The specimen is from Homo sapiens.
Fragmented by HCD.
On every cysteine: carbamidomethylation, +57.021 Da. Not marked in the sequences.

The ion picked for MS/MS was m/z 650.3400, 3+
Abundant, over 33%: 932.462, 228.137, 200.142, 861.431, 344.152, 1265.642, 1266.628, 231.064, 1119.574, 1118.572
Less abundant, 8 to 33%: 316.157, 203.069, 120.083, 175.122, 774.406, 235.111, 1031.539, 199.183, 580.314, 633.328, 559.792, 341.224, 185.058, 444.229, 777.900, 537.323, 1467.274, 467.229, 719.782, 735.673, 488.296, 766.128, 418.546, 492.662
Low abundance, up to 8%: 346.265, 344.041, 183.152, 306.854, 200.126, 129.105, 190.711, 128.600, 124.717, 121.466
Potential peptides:
1. DDIINIFSVASGHLYER | 90%
Modifications: none
Elemental formula: C87H133N23O28
Precursor mass error: +14.9 ppm
Observed mass: 1947.998 Da
Order not shown by the fragments: I4-I6, G12-H13, Y15-E16
Fragment ions: 120.083 -> imm F, 175.122 -> y1, 200.142 -> IN-CO internal, 203.069 -> a2, 228.137 -> IN internal, 231.064 -> b2, 235.111 -> FS internal, 316.157 -> a3, 341.224 -> IIN internal, 344.152 -> b3, 467.229 -> y3, 488.296 -> INIF internal, 559.792 -> y10(2+), 580.314 -> y4, 633.328 -> y11(2+), 774.406 -> y6, 861.431 -> y7, 932.462 -> y8, 1031.539 -> y9, 1118.572 -> y10, 1119.574 -> y10 M+1, 1265.642 -> y11